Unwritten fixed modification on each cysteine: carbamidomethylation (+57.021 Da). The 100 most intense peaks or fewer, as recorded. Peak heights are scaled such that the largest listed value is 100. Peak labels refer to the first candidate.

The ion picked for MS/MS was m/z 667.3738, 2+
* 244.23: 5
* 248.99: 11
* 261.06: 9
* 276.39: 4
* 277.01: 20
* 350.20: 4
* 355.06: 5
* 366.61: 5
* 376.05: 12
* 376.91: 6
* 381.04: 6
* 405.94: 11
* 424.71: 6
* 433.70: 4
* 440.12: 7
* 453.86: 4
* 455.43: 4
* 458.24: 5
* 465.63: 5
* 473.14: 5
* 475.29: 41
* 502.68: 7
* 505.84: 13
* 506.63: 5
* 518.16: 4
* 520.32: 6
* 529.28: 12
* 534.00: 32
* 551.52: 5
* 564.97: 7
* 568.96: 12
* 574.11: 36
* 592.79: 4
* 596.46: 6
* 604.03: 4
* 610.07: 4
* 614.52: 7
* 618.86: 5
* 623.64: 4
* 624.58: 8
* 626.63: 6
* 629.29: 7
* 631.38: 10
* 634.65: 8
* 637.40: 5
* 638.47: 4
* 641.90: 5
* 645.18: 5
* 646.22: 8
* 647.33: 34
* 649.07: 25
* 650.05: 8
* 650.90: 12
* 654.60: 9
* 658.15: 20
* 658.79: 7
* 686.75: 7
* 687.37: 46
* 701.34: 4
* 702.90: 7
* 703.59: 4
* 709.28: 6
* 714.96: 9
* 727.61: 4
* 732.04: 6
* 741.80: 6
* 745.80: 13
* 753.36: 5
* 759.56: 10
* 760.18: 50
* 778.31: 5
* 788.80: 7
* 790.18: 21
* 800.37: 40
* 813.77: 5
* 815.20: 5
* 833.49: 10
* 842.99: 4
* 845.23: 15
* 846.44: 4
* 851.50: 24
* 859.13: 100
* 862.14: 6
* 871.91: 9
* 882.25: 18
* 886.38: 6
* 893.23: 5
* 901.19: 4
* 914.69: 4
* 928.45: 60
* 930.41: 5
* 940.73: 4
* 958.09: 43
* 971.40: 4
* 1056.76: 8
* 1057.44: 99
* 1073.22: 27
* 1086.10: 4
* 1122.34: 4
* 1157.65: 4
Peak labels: a2+ (248.99), y2+ (261.06), b2+ (277.01), y3+ (376.05), b3+ (405.94), y4+ (475.29), y10++ (529.28), b5+ (534.00), y5+ (574.11), b6+ (647.33), precursor-H2O++ (658.15), y6+ (687.37), b7+ (760.18), y7+ (800.37), b8+ (859.13), y9+ (928.45), y10+ (1057.44), b10+ (1073.22)
Match: YLEGALLVVDNK
Posterior probability: 99%
Mods: none
Formula: C61H100N14O19
Precursor error: +3.1 ppm
Share of listed intensity explained: 52%
Bonds covered: 8 of 11
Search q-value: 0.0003
Measured neutral mass: 1332.733 Da
Order not fixed by the main ion series: Y1-L2, G4-A5, N11-K12

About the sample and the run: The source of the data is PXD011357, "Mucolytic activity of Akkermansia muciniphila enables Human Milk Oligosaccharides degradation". Sample species: Akkermansia muciniphila ATCC BAA-835. Protein cleavage by trypsin. MS instrument: LTQ Orbitrap | fragmentation: CID. The fragment scans are low resolution (about ±0.5 m/z).